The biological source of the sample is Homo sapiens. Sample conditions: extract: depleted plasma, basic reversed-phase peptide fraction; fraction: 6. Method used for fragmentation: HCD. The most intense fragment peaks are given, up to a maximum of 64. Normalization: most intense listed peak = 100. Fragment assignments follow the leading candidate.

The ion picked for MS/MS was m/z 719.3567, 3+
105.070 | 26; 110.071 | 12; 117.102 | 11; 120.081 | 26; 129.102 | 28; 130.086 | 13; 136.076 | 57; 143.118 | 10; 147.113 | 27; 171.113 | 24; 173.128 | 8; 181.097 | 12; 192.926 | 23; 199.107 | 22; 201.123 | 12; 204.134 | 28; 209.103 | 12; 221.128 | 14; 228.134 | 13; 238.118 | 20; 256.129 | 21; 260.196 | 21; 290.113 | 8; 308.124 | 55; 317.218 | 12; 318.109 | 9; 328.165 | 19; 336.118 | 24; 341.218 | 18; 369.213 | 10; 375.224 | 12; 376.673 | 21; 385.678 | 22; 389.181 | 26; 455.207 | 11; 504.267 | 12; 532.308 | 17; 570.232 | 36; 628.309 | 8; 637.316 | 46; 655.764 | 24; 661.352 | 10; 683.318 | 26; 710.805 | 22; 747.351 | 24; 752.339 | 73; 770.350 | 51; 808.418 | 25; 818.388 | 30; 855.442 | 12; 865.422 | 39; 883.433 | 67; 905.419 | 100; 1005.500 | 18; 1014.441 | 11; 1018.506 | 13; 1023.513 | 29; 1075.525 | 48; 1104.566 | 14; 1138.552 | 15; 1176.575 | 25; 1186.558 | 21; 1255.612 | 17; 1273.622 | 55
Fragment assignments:
- y8, 905.419
- b7-18, 752.339
- b8, 883.433
- y12, 1273.622
- b7, 770.350
- y10, 1075.525
- y12^2+, 637.316
- b8-18, 865.422
- b5, 570.232
- y7, 818.388
- y1-18, 129.102
- y1, 147.113
- b6, 683.318
- y11, 1176.575
- AV internal, 171.113
- y6, 747.351
- b7^2+, 385.678
- PT internal, 199.107
- PTG internal, 256.129
- y2, 260.196
- b7-18^2+, 376.673
- PTG-18 internal, 238.118
- y12-18, 1255.612
- b11, 1138.552
- y9, 1018.506
- y1-17, 130.086
- y4, 504.267
- IS internal, 201.123
- a8, 855.442
- PT-18 internal, 181.097
- immonium H, 110.071
- y3, 375.224
- b2, 209.103
- b4, 455.207
- LPTG internal, 369.213
- AV-28 internal, 143.118
- IS-28 internal, 173.128
- y12-18^2+, 628.309
Best hit: HAVM[Oxidation]DISLPTGISANEEDLK
Posterior probability: 99%
Molecular formula: C91H150N24O34S
Calculated mass: 2155.0467 Da
Share of listed intensity explained: 64%
Source protein: Complement C5 (C5, P01031)
Position in protein: 1421-1440
Observed mass: 2155.048 Da
Residues the ladder does not order: H1-A2, V3-M4, N15-E16